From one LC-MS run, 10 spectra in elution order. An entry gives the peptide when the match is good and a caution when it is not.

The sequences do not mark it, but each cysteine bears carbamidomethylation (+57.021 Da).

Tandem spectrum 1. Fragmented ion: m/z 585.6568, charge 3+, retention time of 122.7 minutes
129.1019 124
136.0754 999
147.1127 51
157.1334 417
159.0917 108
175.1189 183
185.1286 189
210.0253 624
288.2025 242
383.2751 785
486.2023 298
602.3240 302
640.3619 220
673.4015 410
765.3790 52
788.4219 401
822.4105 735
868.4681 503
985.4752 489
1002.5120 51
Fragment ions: 383.2751 [b3], 868.4681 [b7], 673.4015 [y6], 788.4219 [y7], 486.2023 [int PCLD], 640.3619 [b5], 129.1019 [y1-H2O], 1002.5120 [y9], 147.1127 [y1]
Assignment: RIIPCLDVDN[Deamidated]GRVVK - fair, 65%; RIIPCLDVDNGR[Deamidated]VVK - speculative, 5%

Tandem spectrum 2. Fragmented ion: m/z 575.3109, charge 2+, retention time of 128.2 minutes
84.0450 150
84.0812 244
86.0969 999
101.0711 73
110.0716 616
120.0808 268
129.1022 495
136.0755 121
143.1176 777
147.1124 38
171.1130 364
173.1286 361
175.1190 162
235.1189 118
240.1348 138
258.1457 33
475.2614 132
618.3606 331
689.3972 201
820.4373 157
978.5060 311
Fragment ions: 86.0969 [imm L/I], 143.1176 [a2], 129.1022 [y1-H2O], 171.1130 [b2], 618.3606 [y6], 978.5060 [y10], 120.0808 [imm F], 84.0812 [imm K-NH3], 689.3972 [y7], 820.4373 [y8], 240.1348 [b3-H2O], 147.1124 [y1], 258.1457 [b3]
Assignment: AVSAMAPIGGFK selected as M+1 - firm, 99%
Modified residues: none
Elemental formula: C52H85N13O14S
Calculated mass: 1147.6060 Da
Explained intensity: 72%
Order not shown by the fragments: A1-V2, P7-F11

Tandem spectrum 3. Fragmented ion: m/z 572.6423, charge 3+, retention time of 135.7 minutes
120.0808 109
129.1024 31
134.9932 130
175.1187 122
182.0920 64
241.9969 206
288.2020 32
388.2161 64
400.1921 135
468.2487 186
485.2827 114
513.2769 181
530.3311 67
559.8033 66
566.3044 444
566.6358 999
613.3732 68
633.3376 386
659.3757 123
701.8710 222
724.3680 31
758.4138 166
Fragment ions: 566.6358 [p-NH3³⁺], 566.3044 [p-H2O³⁺], 633.3376 [y10²⁺], 701.8710 [y11²⁺], 468.2487 [y11³⁺], 758.4138 [y12²⁺], 175.1187 [y1], 120.0808 [imm F], 559.8033 [y9²⁺], 182.0920 [b2-H2O]
Assignment: QALHFNQVFEVARR selected as M+1 - good, 90%
Modified residues: none
Elemental formula: C77H119N25O20
Calculated mass: 1713.9063 Da
Explained intensity: 70%
Order not shown by the fragments: Q1-A2, N6-R13

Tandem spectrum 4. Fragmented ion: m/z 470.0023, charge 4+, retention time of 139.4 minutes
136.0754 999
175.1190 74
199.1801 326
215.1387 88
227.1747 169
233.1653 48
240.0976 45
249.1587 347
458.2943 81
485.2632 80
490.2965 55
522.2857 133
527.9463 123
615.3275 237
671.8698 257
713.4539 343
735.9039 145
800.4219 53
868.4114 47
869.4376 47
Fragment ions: 136.0754 [imm Y], 249.1587 [a2], 671.8698 [y10²⁺], 615.3275 [y9²⁺], 735.9039 [y11²⁺], 522.2857 [y8²⁺], 215.1387 [int TI], 175.1190 [y1], 490.2965 [y4], 800.4219 [y12²⁺]
Assignment: YLEQIWRPYHTTIR selected as M+1 - firm, 99%
Modified residues: none
Elemental formula: C88H130N24O22
Calculated mass: 1874.9792 Da
Explained intensity: 65%
Order not shown by the fragments: Y1-L2, R7-H10, T11-I13

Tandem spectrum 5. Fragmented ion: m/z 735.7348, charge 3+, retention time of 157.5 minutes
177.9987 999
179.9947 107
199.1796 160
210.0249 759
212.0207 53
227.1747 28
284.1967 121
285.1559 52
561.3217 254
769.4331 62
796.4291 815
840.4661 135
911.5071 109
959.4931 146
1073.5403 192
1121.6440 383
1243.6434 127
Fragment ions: 1121.6440 [y11], 561.3217 [y11²⁺], 840.4661 [y8], 911.5071 [y9], 769.4331 [y7]
Assignment: LGEQGALLDGQPLAASGHLIRS selected as M+2 - tentative, 60%

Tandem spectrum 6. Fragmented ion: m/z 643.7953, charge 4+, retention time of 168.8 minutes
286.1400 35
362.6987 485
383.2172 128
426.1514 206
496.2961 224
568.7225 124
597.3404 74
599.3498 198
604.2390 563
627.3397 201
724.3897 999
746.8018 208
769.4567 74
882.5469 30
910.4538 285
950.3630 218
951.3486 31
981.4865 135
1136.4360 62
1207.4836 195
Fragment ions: 724.3897 [y6], 604.2390 [b10²⁺], 362.6987 [y6²⁺], 910.4538 [y8], 496.2961 [y4], 950.3630 [b8], 746.8018 [b13²⁺], 426.1514 [b7²⁺], 627.3397 [y5], 1207.4836 [b10], 981.4865 [y9], 383.2172 [y3], 568.7225 [b9²⁺], 1136.4360 [b9], 286.1400 [int IGD]
Assignment: CHTSMHN[Ammonia-loss]VWAIGDVAGEPMLAHR - fair, 65%

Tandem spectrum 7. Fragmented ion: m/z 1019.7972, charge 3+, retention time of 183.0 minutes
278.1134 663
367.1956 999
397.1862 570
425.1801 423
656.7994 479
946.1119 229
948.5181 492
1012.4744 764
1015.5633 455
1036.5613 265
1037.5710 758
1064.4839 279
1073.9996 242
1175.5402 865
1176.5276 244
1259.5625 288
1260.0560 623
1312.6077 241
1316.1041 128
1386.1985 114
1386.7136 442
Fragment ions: 367.1956 [y3], 1175.5402 [y10], 1012.4744 [y9], 278.1134 [b3], 1260.0560 [y22²⁺+i], 397.1862 [a4], 656.7994 [y11²⁺], 425.1801 [b4], 1259.5625 [y22²⁺], 1064.4839 [y19-H2O²⁺], 1312.6077 [y11], 1316.1041 [y23²⁺]
Assignment: GYGFINEEGKSDDLFAHYSAIQMDGYK selected as M+2 - fair, 80%; GYGFINEDGKTDDLFAHYSAIQMDGYK selected as M+2 - speculative, 5%

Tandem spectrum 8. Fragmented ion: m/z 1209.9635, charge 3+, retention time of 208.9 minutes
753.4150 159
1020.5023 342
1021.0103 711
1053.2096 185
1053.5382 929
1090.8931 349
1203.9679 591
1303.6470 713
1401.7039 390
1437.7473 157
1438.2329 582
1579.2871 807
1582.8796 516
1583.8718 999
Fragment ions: 1579.2871 [y29²⁺], 1203.9679 [p-NH3³⁺], 1401.7039 [y13], 1090.8931 [y30³⁺], 753.4150 [b7], 1437.7473 [y26²⁺]
Assignment: IKDLPADKQAEIEADIQALYAERPALAMVNSDK selected as M+1 - tentative, 60%

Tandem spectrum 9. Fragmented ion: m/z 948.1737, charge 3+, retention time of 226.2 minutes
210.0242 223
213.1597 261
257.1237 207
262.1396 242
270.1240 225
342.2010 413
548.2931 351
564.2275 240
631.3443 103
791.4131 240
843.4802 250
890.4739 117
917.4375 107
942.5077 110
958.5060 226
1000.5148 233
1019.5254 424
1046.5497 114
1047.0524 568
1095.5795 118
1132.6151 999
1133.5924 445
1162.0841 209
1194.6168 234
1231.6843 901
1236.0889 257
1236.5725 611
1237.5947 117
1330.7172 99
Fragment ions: 342.2010 [b3], 548.2931 [y11²⁺], 213.1597 [b2], 843.4802 [y9], 262.1396 [y2], 1194.6168 [y23²⁺], 1000.5148 [b18²⁺], 958.5060 [y10], 257.1237 [int GGAA], 1095.5795 [y11], 942.5077 [p-NH3³⁺], 631.3443 [y7]
Assignment: VLELAN[Deamidated]DKFQLGFSLAHDVIGGAAIDK - fair, 65%; VLELANDKFQ[Deamidated]LGFSLAHDVIGGAAIDK - speculative, 15%; VLELANDKFQLGFSLAHDVIGGAAIDK selected as M+1 - speculative, 10%

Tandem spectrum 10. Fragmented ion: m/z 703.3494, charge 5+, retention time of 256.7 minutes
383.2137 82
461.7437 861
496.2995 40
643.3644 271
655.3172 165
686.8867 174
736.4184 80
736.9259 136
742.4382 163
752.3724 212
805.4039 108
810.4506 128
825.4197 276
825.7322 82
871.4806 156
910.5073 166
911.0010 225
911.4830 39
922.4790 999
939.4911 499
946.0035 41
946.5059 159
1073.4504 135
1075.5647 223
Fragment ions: 939.4911 [b8], 643.3644 [y5], 1075.5647 [y9], 752.3724 [y13²⁺], 742.4382 [y6], 871.4806 [y7], 810.4506 [b7], 825.7322 [y22³⁺], 383.2137 [y3], 496.2995 [y4]
Assignment: VLFHALEEVGYSEQHAQALAN[Deamidated]EGFEVFLHAR - tentative, 55%; VLFHALEEVGYSEQ[Deamidated]HAQALANEGFEVFLHAR - speculative, 10%; VLFHALEEVGYSEQHAQ[Deamidated]ALANEGFEVFLHAR - speculative, 10%; VLFHALEEVGYSEQHAQALANEGFEVFLHAR selected as M+1 - speculative, 10%

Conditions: The sample analysed here came from Pseudomonas putida KT2440. The sample was digested using trypsin. Acquisition instrument: LTQ Orbitrap XL.